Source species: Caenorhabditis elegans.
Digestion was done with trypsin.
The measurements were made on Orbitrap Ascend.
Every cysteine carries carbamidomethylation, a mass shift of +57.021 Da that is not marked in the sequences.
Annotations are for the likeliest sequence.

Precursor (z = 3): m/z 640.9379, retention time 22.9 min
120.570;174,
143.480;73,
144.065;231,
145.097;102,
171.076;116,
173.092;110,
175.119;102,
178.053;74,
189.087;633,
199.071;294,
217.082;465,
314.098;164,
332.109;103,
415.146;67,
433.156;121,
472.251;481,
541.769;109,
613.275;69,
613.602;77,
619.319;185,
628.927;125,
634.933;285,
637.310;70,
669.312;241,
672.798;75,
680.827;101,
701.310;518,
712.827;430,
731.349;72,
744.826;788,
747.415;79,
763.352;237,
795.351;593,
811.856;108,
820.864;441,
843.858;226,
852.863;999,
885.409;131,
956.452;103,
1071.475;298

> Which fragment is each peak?
y1 +R at 175.119 | y4 +PAE at 472.251 | y5 +F at 619.319 | y6 +K at 747.415 | y9++ +STM(+15.99) at 541.769 | y11++ +M(+15.99)D at 672.798 | y12++ +G at 701.310 | y13++ +S at 744.826 | y14++ +T at 795.351 | y15++ +D at 852.863 | b2 +DT at 217.082 | b3 +D at 332.109 | b4 +T at 433.156 | y12-CH4SO++ at 669.312 | y13-CH4SO++ at 712.827 | y14-CH4SO++ at 763.352 | y15-CH4SO++ at 820.864 | y15-H2O++ at 843.858 | b2-H2O at 199.071 | b3-H2O at 314.098 | b4-H2O at 415.146 | a2 at 189.087 | precursor-H2O+++ at 634.933

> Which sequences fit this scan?
DTDTSGM(+15.99)DSTM(+15.99)KFPAER
Assignment confidence: very high
Competing matches: n/a